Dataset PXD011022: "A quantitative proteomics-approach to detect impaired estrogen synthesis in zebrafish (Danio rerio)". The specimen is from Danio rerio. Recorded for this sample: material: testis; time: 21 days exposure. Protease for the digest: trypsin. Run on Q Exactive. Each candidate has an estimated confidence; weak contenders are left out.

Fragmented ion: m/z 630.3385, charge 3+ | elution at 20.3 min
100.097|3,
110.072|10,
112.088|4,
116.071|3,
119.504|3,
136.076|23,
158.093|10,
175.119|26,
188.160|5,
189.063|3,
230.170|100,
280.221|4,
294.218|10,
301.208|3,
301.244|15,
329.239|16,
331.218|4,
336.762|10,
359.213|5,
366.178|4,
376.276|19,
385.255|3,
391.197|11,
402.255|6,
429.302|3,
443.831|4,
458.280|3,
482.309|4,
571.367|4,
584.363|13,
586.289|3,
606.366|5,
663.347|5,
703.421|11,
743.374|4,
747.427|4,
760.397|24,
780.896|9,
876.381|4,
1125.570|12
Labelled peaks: 175.119 is y1, 663.347 is y5, 760.397 is y6, 780.896 is y13²⁺, 329.239 is b1, 584.363 is b4, 747.427 is b5, 158.093 is y1-NH3, 743.374 is y6-NH3, 1125.570 is y9-NH3, 301.244 is a1, 586.289 is int PPVYE, 112.088 is Imm-R-NH3, 136.076 is Imm-Y, 230.170 is cleaved tag
Shortlist: {"[TMT6plex]-VPTGYPERPPVYER": "good, 90%"}
Calculated monoisotopic mass: 1888.0046 Da | Mass error: -5.8 ppm | Bonds covered: 6 of 13 | Protein match: RNA binding motif protein 4.2 (rbm4.2, Q803F7) | Location: 247-260 | Neutral mass: 1887.994 Da | Order taken from the database: P2-G4, P6-R8, P10-E13